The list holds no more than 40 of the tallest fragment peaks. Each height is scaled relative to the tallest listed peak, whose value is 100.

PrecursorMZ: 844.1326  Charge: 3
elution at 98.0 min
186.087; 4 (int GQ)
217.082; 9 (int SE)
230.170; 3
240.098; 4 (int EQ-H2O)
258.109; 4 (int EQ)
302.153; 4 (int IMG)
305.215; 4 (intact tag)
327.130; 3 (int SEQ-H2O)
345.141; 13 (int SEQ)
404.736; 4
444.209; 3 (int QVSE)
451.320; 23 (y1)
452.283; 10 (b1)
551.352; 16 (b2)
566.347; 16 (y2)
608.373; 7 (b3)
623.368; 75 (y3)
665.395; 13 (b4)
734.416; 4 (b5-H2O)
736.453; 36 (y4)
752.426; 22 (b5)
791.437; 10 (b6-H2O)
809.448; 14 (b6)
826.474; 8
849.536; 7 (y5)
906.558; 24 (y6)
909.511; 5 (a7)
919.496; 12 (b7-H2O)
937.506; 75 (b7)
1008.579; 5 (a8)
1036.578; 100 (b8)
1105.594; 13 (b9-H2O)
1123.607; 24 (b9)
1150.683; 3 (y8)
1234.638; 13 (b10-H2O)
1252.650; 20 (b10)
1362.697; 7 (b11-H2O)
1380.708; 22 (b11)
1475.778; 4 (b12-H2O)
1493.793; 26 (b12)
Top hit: [TMTpro]-FVGGSGQVSEQIMGLLGDK[TMTpro]
Assignment confidence: 99%
PTMs: a TMTpro tag on the N-terminus and a TMTpro tag on K19
Monoisotopic mass: 2529.3758 Da
Precursor mass error: +0.1 ppm
Cleavages seen: 18 of 18
Species: Rattus norvegicus

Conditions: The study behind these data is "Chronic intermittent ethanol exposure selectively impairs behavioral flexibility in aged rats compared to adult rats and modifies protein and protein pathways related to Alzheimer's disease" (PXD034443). Sample species: Rattus norvegicus. Experimental condition: material: hippocampus; time: young adult (8 weeks old at start); tmt mix: ethanol gavage and water gavage rats; fraction: 12. For digestion, trypsin was used. The measurements were made on Q Exactive HF.